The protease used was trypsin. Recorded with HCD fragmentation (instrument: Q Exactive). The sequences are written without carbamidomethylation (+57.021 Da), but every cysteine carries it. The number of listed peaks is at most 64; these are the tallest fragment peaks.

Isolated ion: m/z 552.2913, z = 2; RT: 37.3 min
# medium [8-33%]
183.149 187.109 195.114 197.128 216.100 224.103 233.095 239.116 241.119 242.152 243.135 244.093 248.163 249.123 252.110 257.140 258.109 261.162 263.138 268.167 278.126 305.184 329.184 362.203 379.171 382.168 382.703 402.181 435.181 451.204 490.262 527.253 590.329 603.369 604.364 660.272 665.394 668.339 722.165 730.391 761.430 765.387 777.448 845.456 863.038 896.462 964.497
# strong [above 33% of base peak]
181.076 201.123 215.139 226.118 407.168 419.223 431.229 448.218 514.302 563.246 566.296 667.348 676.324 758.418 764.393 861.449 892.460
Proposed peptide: ELPPTFGGGTK
Chance of being right: 99%
Other candidates: none in contention
Modifications: none
Chemical formula: C50H78N12O16
Theoretical neutral mass: 1102.5659 Da
Matched intensity: 31%
Cleavages seen: 8 of 10
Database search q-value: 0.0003
Assignments: 248.163 = y2, 305.184 = y3, 362.203 = y4, 419.223 = y5, 566.296 = y6, 667.348 = y7, 764.393 = y8, 382.703 = y8 2+, 861.449 = y9, 431.229 = y9 2+, 243.135 = b2, 215.139 = a2, 216.100 = int. GGT